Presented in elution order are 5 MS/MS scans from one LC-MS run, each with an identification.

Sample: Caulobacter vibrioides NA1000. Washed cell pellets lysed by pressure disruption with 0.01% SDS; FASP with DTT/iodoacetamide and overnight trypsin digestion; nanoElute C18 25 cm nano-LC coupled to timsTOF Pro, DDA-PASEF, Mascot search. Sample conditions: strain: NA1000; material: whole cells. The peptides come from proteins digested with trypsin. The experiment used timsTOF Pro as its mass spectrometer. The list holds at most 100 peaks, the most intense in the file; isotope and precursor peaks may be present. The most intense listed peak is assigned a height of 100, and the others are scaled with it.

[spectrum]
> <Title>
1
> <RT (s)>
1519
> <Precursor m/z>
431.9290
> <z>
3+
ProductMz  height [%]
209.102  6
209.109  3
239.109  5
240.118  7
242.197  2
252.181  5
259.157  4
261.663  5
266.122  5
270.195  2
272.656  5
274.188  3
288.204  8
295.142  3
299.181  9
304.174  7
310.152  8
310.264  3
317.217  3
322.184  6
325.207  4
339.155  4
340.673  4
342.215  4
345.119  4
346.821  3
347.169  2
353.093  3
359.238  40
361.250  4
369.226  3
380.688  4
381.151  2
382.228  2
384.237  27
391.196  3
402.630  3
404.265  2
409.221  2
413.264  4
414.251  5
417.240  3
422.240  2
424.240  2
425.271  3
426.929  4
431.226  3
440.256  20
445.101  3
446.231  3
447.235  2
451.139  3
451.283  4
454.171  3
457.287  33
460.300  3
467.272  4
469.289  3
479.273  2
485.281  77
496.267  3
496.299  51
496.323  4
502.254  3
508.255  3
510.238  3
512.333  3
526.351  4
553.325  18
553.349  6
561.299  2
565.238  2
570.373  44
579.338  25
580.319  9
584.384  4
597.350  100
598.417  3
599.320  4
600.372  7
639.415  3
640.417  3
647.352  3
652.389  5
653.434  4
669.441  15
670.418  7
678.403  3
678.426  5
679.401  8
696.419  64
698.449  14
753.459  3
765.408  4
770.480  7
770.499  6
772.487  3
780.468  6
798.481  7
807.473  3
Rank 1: RINTLVTHALR
How sure: 99%
PTMs: none
Theoretical neutral mass: 1292.7677 Da
From protein: YjgP/YjgQ family membrane permease (CCNA_01214, A0A0H3C6S8)
Organism: Caulobacter vibrioides
Peak identities:
242.197	a2
252.181	b2-H2O
270.195	b2
288.204	y2
299.181	y5(2+)
310.152	int. THA
342.215	y3-NH3
359.238	y3
384.237	b3
409.221	int. VTHA
457.287	a4
467.272	b4-H2O
479.273	y4-NH3
485.281	b4
496.299	y4
579.338	y5-H2O
580.319	y5-NH3
597.350	y5
678.403	y6-H2O
679.401	y6-NH3
696.419	y6
780.468	b7-H2O
798.481	b7

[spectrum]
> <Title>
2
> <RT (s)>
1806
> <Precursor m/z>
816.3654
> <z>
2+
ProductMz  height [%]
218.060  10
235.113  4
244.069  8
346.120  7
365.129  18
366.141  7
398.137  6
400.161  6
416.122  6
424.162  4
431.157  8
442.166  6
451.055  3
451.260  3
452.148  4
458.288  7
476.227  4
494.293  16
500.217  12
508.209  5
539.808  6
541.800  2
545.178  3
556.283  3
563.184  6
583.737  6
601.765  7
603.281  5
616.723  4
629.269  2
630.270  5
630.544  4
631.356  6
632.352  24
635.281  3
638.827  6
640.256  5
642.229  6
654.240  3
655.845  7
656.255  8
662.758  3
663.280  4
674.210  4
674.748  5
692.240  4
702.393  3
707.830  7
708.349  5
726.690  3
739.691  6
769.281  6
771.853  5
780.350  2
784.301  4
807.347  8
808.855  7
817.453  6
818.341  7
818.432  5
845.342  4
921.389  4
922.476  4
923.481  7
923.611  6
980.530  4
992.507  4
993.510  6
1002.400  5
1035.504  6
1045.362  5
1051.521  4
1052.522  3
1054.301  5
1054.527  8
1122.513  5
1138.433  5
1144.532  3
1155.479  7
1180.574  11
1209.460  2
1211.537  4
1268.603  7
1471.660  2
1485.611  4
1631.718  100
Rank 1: C[Carbamidomethyl]GFSEEGYAHAYLK
How sure: 99%
PTMs: carbamidomethylation on C1
Theoretical neutral mass: 1630.7086 Da
From protein: Ribosomal-protein-S5-alanine acetyltransferase (CCNA_03508, A0A0H3CF45)
Organism: Caulobacter vibrioides
Peak identities:
218.060	b2
365.129	b3
494.293	y4
563.184	b5-H2O
631.356	y5
692.240	b6-H2O
702.393	y6
707.830	y12(2+)
807.347	precursor-H2O(2+)
922.476	y8
1051.521	y9
1052.522	y9 M+1
1138.433	b10
1180.574	y10
1209.460	b11
1471.660	y13
1485.611	b13
1631.718	precursor

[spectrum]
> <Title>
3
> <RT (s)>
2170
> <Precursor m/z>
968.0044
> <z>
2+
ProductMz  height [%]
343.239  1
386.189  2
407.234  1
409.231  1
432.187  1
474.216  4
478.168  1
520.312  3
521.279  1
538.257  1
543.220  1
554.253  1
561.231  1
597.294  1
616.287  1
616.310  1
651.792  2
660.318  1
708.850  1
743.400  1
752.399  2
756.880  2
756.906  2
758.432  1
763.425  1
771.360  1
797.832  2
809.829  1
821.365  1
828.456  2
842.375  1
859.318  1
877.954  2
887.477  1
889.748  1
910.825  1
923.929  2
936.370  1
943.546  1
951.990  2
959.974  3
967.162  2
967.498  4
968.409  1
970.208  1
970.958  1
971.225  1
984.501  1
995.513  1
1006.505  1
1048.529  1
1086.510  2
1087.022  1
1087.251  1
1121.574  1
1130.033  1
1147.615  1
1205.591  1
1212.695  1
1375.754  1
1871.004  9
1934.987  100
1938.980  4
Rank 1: WSGTEVKVDGQDLLIM[Oxidation]K
How sure: 90%
PTMs: oxidation on M16
Theoretical neutral mass: 1933.9819 Da
From protein: Co-chaperonin GroES (groES, B8H164)
Organism: Caulobacter vibrioides
Peak identities:
407.234	y3
432.187	b4
520.312	y4
543.220	b5-H2O
561.231	b5
651.792	b12(2+)
743.400	y13-H2O(2+)
752.399	y13(2+)
771.360	b7-NH3
1048.529	y9
1147.615	y10
1934.987	precursor

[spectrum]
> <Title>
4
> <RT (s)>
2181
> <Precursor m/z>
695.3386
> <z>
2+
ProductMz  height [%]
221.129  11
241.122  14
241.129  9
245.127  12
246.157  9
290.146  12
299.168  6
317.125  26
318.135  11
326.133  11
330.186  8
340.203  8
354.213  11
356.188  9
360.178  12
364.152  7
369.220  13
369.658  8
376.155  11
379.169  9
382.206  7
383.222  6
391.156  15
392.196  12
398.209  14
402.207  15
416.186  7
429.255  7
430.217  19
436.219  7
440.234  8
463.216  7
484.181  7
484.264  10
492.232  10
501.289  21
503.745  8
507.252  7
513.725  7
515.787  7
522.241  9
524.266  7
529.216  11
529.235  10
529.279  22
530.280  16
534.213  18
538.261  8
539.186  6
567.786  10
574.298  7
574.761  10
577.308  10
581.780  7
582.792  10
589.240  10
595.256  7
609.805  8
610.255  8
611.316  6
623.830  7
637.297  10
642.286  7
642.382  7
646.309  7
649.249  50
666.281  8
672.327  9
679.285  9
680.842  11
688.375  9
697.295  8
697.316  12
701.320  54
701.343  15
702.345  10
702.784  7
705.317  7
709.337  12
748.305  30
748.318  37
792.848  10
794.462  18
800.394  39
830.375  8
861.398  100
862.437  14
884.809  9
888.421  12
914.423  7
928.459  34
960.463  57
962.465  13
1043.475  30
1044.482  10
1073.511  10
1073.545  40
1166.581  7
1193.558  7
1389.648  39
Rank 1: AGGMIVLVDDEDR
How sure: 99%
PTMs: none
Theoretical neutral mass: 1388.6606 Da
From protein: Multifunctional fusion protein (ribA, A0A0H3C6U2)
Organism: Caulobacter vibrioides
Peak identities:
290.146	y2
317.125	b4
430.217	b5
501.289	a6
529.279	b6
530.280	b6 M+1
534.213	y4
649.249	y5
748.305	y6
861.398	y7
960.463	y8
1073.545	y9

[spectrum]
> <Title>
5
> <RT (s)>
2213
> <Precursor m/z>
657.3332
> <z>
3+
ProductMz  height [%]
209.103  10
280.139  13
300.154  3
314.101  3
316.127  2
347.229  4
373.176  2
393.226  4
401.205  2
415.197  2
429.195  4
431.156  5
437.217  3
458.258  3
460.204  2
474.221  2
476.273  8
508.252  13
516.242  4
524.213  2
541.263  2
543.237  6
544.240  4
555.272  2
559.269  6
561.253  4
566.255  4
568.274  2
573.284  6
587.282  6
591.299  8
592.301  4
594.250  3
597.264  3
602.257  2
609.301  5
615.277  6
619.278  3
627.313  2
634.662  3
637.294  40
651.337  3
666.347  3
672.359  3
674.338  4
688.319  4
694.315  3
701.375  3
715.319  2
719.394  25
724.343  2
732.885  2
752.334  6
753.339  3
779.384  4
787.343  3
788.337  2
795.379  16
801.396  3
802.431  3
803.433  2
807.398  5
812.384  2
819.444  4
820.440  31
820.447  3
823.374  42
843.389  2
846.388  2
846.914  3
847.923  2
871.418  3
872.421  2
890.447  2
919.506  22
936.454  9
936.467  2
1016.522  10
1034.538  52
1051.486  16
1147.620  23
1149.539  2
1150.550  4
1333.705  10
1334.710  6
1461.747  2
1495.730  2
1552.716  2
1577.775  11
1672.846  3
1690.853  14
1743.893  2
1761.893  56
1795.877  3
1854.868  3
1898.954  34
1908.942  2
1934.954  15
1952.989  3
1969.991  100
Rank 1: AHALDEWIDVTKDESLK
How sure: 99%
PTMs: none
Theoretical neutral mass: 1968.9793 Da
From protein: Aminoacyl-histidine dipeptidase (CCNA_03127, A0A0H3CE08)
Organism: Caulobacter vibrioides
Peak identities:
209.103	b2
280.139	b3
300.154	int. ALD
316.127	int. EW
347.229	y3
393.226	b4
415.197	int. WID
429.195	int. ALDE
431.156	int. DEW
437.217	int. HALD
458.258	y4-H2O
460.204	int. KDES
474.221	int. TKDE
476.273	y4
508.252	b5
544.240	int. LDEW
573.284	y5-H2O
591.299	y5
592.301	y5 M+1
609.301	a6
619.278	b6-H2O
637.294	b6
651.337	precursor-H2O(3+)
719.394	y6
795.379	a7
802.431	y7-H2O
803.433	y7-H2O M+1
812.384	b14(2+)
820.440	y7
823.374	b7
919.506	y8
936.454	b8
1016.522	y9-H2O
1034.538	y9
1051.486	b9
1147.620	y10
1150.550	b10
1333.705	y11
1334.710	y11 M+1
1577.775	y13
1672.846	y14-H2O
1690.853	y14
1743.893	y15-H2O
1761.893	y15
1898.954	y16
1969.991	precursor